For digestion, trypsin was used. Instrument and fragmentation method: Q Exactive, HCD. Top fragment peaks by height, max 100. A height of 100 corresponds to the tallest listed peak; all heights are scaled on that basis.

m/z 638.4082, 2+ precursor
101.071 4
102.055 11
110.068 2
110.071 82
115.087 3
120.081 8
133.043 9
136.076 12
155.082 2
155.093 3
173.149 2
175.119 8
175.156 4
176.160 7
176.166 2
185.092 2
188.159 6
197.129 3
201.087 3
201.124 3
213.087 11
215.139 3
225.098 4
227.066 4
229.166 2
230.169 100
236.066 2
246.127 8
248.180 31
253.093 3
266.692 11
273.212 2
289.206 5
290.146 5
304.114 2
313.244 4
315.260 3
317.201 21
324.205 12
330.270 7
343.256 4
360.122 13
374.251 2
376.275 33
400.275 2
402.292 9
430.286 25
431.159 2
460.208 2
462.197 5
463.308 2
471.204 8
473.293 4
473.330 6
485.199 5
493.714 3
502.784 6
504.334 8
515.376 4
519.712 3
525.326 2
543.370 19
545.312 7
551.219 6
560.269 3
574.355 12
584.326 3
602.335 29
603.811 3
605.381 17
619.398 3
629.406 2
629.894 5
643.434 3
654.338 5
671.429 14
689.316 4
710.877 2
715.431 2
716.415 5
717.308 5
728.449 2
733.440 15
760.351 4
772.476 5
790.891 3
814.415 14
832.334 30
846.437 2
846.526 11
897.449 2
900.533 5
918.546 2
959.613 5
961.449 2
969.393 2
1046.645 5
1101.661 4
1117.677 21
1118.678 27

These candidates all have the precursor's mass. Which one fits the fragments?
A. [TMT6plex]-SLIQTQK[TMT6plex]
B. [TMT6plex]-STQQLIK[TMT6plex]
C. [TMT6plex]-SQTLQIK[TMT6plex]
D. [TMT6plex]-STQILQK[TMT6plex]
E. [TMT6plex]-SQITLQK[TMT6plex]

A. Matched fragment ions of the b and y series: 12 for A, 4 for B, 4 for C, 6 for D and 6 for E.

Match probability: 0.99
Assignments: whole tag (230.169); y1 (376.275); b2 (430.286); b1 (317.201); b3 (543.370); y3 (605.381); y4 (733.440); b4 (671.429); y5 (846.526); a2 (402.292); y2 (504.334); b5 (772.476); y6 (959.613); a1 (289.206); y4-NH3 (716.415); b6 (900.533); p-NH3++ (629.894); imm. Q (101.071); a3 (515.376); a4 (643.434); p-H2O++ (629.406); y4-H2O (715.431)